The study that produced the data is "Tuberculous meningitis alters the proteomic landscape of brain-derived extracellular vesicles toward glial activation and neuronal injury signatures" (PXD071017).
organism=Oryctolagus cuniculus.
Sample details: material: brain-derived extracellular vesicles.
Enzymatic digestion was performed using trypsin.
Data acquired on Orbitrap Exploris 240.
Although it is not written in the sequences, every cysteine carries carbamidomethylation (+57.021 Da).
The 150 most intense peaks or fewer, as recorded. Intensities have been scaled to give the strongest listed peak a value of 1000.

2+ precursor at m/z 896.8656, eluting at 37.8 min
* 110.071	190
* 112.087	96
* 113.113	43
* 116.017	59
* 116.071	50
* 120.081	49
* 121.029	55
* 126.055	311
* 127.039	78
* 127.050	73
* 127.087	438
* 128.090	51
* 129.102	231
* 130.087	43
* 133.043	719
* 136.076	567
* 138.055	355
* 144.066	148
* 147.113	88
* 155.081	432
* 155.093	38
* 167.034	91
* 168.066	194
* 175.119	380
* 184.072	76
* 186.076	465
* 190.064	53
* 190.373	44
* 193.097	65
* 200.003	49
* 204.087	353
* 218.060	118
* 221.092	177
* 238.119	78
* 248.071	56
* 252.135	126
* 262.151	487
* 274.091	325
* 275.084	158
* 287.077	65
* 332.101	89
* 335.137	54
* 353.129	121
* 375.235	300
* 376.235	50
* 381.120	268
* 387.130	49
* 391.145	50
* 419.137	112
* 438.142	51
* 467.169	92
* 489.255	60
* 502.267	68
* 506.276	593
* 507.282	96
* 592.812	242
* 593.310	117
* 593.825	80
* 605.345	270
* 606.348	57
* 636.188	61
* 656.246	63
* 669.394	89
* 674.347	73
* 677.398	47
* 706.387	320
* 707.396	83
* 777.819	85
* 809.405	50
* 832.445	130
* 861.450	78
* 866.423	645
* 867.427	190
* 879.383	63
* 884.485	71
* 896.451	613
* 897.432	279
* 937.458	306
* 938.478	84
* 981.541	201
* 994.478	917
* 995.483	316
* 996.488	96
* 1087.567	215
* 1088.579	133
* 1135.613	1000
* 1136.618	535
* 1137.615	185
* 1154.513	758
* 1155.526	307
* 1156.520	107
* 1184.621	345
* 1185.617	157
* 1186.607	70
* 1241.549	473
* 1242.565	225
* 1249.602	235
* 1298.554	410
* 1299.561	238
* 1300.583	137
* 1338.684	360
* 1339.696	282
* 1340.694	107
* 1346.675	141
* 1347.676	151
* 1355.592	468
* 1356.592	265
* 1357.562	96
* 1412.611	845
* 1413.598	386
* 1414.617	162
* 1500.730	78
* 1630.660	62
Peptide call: YGCGGGSCGACTVMISR (confidence 99%)
Modifications: only the fixed ones
Precursor mass error: +0.3 ppm
Bonds covered: 15 of 16
Taxon: Oryctolagus cuniculus
Order not shown by the fragments: Y1-G2
Peak annotations:
ion	m/z
Imm-R-NH3	112.087
Imm-C(cam)	133.043
Imm-Y	136.076
y1	175.119
internal GC-CO	190.064
a2	193.097
internal GC	218.060
b2	221.092
internal SC	248.071
y2	262.151
internal GCGG	332.101
a3	353.129
y3	375.235
y3 isotope	376.235
b3	381.120
b4	438.142
y4	506.276
y4 isotope	507.282
y5	605.345
y5 isotope	606.348
y6	706.387
y6 isotope	707.396
y15-H2O++	777.819
y7	866.423
y7 isotope	867.427
y8	937.458
y9	994.478
y9 isotope	995.483
y9 2nd isotope	996.488
y10	1154.513
y10 isotope	1155.526
y10 2nd isotope	1156.520
y11	1241.549
y12	1298.554
y12 isotope	1299.561
y13	1355.592
y13 isotope	1356.592
y14	1412.611